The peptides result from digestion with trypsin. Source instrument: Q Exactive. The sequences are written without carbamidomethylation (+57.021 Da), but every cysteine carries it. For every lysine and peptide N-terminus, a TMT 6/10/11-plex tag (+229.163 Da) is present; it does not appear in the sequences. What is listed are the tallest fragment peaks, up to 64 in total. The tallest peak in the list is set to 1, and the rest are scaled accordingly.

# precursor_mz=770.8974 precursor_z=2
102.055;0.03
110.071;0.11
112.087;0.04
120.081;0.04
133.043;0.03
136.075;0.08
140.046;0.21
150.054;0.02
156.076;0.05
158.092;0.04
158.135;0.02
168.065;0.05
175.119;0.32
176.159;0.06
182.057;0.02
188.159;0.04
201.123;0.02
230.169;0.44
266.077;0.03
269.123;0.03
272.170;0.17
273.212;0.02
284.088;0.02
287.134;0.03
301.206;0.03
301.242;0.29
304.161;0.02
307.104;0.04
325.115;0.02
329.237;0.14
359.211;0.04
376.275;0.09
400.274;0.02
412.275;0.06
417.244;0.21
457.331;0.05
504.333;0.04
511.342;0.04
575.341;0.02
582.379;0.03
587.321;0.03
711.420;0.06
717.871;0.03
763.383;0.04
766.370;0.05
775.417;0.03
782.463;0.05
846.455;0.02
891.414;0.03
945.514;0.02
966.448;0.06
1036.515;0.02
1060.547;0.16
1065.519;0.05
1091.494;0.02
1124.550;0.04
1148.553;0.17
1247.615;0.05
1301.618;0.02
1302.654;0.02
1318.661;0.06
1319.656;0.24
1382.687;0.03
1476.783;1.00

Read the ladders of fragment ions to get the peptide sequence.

The precursor is at m/z 770.8974, its charge is 2+, and its neutral mass is 1539.780 Da.

Starting from water plus a proton (19.018), the y series reads from the C-terminus:
y1 175.119: +156.101 = R
y2 304.161: +129.042 = E
y3 417.244: +113.083 = L/I
y? 766.370: +349.126 = a mass that would fit W + Y
y? 966.448: +200.078 = a mass that would fit A + E
y? 1065.519: +99.071 = V
End of the y ladder to MH+: 475.27 = a mass that would fit M(+15.99) + V, after taking off the terminal +229.16

In the b series, reading runs from the N-terminus and begins at a proton (1.007):
b1 329.237: +328.230 = V with the terminal +229.16
b3 575.341: +246.104 = a mass that would fit M(+15.99) + V
b5 775.417: +200.076 = a mass that would fit A + E
b6 846.455: +71.038 = A
b8 1124.550: +278.095 = a mass that would fit D + Y, or F + M, or M + M(+15.99)
Whole peptide (MH+, less water) minus the last b ion: 398.23 = a gap (residues unknown)

Given the precursor mass, the b ion at 329.237 and the y ion at 1065.519 break bonds that are 147.04 apart: M(+15.99)

These steps get as far as VM[Oxidation]V(200.076 Da)A(278.095 Da)LER, leaving the gaps open. Each L may be isoleucine.

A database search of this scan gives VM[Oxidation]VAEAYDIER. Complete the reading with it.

200.076 = AE (calculated 200.080)
278.095 = YD (calculated 278.090)
Calculated mass 1539.781 Da; observed 1539.780 Da.

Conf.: confident
Peak assignments: Imm-E 102.055; Imm-R-NH3 112.087; Imm-Y 136.075; y1-NH3 158.092; y1 175.119; whole tag 230.169; y2-NH3 287.134; a1 301.242; y2 304.161; b1 329.237; b2-CH4SO 412.275; y3 417.244; b3-CH4SO 511.342; b3 575.341; b4-CH4SO 582.379; b5-CH4SO 711.420; y6 766.370; b5 775.417; b6-CH4SO 782.463; b6 846.455; b7-CH4SO 945.514; y8 966.448; b8-CH4SO 1060.547; y9 1065.519; b8 1124.550; y10-CH4SO 1148.553